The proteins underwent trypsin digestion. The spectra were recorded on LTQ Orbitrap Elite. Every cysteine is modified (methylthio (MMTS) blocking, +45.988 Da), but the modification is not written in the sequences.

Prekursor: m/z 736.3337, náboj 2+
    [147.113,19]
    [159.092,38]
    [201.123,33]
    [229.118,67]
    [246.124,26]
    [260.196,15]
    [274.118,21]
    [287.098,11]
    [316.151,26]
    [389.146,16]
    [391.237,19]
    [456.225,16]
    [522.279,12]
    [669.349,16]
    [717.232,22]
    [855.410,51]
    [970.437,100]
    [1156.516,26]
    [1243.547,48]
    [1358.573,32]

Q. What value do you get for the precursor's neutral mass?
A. The neutral mass is 1470.653 Da, from (m/z − 1.00728) × 2.

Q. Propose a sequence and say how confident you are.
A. IDSWDGEFMMIK [99%]

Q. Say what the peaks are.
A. 147.113 is y(1), 260.196 is y(2), 391.237 is y(3), 522.279 is y(4), 669.349 is y(5), 855.410 is y(7), 970.437 is y(8), 1156.516 is y(9), 1243.547 is y(10), 1358.573 is y(11), 229.118 is b(2), 316.151 is b(3), 201.123 is a(2), 246.124 is internal SW-CO, 274.118 is internal SW, 389.146 is internal DSW, 159.092 is immonium W

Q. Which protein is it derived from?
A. Beta/gamma crystallin 'Greek key' domain-containing protein (POCTA_138.1.T1590056, A0A8S1YK80, Paramecium octaurelia), residues 459 to 470.

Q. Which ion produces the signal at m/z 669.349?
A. m/z 669.349 is identified as y(5), representing the last 5 residues (FMMIK), charge 1+.